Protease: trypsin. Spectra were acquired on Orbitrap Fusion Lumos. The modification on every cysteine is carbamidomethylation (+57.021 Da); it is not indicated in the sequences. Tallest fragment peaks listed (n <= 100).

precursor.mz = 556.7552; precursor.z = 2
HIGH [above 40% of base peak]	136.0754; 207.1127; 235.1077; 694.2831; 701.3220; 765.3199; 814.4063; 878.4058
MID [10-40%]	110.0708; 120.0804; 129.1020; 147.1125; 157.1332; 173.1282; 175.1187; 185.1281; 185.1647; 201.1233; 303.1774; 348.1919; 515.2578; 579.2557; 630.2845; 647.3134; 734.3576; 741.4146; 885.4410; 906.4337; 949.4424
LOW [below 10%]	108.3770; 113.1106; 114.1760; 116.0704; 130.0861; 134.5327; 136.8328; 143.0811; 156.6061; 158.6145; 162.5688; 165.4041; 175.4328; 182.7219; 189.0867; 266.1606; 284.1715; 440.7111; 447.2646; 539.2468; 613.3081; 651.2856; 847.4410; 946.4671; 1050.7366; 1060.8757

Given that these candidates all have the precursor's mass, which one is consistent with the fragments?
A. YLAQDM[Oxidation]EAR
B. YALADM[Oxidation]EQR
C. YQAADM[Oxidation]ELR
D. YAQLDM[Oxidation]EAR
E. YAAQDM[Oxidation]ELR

The peptide is YALADM[Oxidation]EQR (B).

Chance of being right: 0.99
Matched peaks:
Y immonium 136.0754
internal AL-CO 157.1332
y1 175.1187
internal AL 185.1281
a2 207.1127
b2 235.1077
y2 303.1774
b3 348.1919
y4-CH4SO 515.2578
y4 579.2557
y5-CH4SO 630.2845
y5 694.2831
y6-CH4SO 701.3220
y6 765.3199
y7-CH4SO 814.4063
y7 878.4058
y8-CH4SO 885.4410
y8 949.4424